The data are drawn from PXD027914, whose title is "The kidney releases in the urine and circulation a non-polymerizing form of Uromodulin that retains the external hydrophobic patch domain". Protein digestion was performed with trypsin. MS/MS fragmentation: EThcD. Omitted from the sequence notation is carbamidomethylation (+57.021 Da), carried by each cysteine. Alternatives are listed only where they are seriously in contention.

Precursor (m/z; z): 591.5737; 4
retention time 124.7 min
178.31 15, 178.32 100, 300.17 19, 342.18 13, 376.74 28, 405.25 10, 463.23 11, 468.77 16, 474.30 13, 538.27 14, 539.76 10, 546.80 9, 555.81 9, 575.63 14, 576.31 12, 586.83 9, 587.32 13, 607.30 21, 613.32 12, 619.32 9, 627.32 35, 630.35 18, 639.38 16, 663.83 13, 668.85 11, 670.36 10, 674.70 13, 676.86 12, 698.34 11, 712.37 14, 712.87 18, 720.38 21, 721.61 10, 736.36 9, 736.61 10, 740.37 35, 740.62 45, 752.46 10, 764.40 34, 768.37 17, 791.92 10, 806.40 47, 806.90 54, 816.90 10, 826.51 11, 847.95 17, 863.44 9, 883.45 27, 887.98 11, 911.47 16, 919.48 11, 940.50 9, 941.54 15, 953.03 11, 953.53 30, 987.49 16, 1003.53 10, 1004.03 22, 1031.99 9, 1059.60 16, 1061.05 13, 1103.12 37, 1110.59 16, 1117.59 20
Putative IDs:
1. GANVLALLGDSVTTDHISPAGNIK	very likely
Chemical formula: C102H171N29O35; Calculated monoisotopic mass: 2362.2492 Da; Matched intensity: 41%; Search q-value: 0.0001
Explained peaks: 342.18 (b4+), 468.77 (y9++), 575.63 (y17+++), 587.32 (parent-NH3++++), 613.32 (y18+++), 619.32 (z12++), 627.32 (y12++), 639.38 (b7+), 668.85 (z13++), 670.36 (z7+), 674.70 (y20+++), 676.86 (y13++), 712.37 (z14++), 712.87 (z14++ isotope), 720.38 (y14++), 752.46 (b8+), 806.40 (y16++), 806.90 (y16++ isotope), 826.51 (c9+), 847.95 (c17++), 911.47 (z18++), 919.48 (y18++), 941.54 (c10+), 1003.53 (z20++), 1004.03 (c21++), 1061.05 (c22++), 1117.59 (c23++)
Likely also present: LWYIGPMFR [z=2] - 300.17 (b2+), 463.23 (b3+), 576.31 (b4+), 607.30 (y5+), 883.45 (y7+)